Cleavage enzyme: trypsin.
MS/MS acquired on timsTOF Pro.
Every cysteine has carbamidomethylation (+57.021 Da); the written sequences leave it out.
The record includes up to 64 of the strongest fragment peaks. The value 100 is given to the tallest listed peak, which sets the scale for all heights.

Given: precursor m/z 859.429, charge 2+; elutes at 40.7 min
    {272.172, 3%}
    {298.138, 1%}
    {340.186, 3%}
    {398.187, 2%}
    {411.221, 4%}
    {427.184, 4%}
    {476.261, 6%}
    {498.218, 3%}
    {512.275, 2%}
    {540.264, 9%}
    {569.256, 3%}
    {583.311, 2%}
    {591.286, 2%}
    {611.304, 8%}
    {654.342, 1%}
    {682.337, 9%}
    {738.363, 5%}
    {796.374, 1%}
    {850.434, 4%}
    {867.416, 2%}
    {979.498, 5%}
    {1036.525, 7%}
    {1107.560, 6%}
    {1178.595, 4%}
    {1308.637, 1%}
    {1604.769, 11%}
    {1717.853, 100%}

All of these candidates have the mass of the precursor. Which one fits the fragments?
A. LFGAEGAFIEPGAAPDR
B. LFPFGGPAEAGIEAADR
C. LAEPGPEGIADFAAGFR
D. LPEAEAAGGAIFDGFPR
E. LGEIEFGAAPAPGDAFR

Choice D (LPEAEAAGGAIFDGFPR). Count the b and y ions that match: 1 for A, 1 for B, 2 for C, 16 for D and 1 for E.

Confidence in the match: 99%
Marked peaks:
- 272.172: y2
- 476.261: y4
- 591.286: y5
- 738.363: y6
- 979.498: y9
- 1036.525: y10
- 1107.560: y11
- 1178.595: y12
- 1604.769: y16
- 340.186: b3
- 411.221: b4
- 540.264: b5
- 611.304: b6
- 682.337: b7
- 796.374: b9
- 867.416: b10
- 583.311: a6
- 654.342: a7
- 850.434: parent-18^2+
- 1717.853: parent
- 298.138: internal PEA
- 427.184: internal PEAE
- 498.218: internal PEAEA
- 569.256: internal PEAEAA